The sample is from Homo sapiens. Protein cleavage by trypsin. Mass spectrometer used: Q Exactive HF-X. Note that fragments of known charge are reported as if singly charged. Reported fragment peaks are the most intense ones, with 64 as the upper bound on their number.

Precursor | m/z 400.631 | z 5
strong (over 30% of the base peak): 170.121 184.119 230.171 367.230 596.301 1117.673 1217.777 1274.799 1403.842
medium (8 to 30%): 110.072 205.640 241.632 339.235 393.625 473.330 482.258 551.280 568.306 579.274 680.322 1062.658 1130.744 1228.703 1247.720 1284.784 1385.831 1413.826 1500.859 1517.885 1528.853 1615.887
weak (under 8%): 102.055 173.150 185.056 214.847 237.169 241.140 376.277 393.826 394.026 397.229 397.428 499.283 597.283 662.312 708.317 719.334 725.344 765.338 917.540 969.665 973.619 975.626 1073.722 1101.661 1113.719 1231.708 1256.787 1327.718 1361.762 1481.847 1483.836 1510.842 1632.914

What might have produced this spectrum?
1. [TMT6plex]-HDNEGSGSK[TMT6plex]RPK[TMT6plex] (prob. 99%)

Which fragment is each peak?
376.277: y1 +K[TMT6plex], 473.330: y2 +P, 237.169: y2(2+), 1073.722: y5 +SK[TMT6plex]R, 1130.744: y6 +G, 1217.777: y7 +S, 1274.799: y8 +G, 1403.842: y9 +E, 1517.885: y10 +N, 1632.914: y11 +D, 367.230: b1 +[TMT6plex]-H, 184.119: b1(2+), 482.258: b2 +D, 241.632: b2(2+), 596.301: b3 +N, 725.344: b4 +E, 969.665: y4-NH3, 1113.719: y6-NH3, 1256.787: y8-H2O, 1385.831: y9-H2O, 1500.859: y10-NH3, 1615.887: y11-NH3, 579.274: b3-NH3, 708.317: b4-NH3, 765.338: b5-NH3, 339.235: a1, 568.306: a3, 397.229: precursor-NH3(5+), 102.055: Imm-E, 110.072: Imm-H, 230.171: tag ion, 397.428: precursor-NH3(5+) M+1